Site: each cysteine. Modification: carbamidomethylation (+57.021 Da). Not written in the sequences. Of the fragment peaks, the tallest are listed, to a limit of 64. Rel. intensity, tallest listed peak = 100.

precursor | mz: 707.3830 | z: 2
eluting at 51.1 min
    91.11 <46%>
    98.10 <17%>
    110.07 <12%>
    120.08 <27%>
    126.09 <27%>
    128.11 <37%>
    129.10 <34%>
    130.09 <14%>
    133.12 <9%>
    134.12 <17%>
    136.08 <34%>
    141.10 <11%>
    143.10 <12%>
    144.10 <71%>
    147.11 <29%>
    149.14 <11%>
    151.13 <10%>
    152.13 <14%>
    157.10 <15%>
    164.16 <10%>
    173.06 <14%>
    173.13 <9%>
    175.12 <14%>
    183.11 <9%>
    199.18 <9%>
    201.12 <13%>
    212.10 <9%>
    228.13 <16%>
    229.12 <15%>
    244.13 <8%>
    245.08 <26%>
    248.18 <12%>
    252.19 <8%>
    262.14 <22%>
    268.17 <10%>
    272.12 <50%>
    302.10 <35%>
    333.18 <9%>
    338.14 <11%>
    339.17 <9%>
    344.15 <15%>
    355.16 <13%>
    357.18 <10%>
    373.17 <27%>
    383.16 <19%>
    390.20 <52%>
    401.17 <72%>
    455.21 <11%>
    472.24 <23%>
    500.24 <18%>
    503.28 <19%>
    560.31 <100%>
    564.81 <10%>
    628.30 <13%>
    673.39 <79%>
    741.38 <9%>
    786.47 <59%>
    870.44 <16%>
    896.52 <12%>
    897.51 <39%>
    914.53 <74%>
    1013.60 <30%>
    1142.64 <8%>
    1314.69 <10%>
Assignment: VGDEVQILGLGADK
Confidence: 99%
Elemental formula: C61H104N16O22
Monoisotopic mass: 1412.7511 Da
Interpreted peaks: {"129.10": "a2", "130.09": "y1-NH3", "147.11": "y1", "157.10": "b2", "173.06": "GD internal", "201.12": "EV-CO internal", "228.13": "VQ internal", "229.12": "EV internal", "244.13": "a3", "245.08": "DE internal", "262.14": "y2", "272.12": "b3", "302.10": "GDE internal", "333.18": "y3", "339.17": "EVQ-H2O internal", "344.15": "DEV internal", "357.18": "EVQ internal", "373.17": "y4-NH3", "383.16": "b4-H2O", "390.20": "y4", "401.17": "b4", "472.24": "a5", "500.24": "b5", "503.28": "y5", "560.31": "y6", "628.30": "b6", "673.39": "y7", "741.38": "b7", "786.47": "y8", "896.52": "y9-H2O", "897.51": "y9-NH3", "914.53": "y9", "1013.60": "y10", "1142.64": "y11", "1314.69": "y13"}

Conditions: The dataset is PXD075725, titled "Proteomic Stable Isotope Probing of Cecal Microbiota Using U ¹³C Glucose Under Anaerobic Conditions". The peptides result from digestion with trypsin. Acquired on Orbitrap Fusion Lumos with HCD.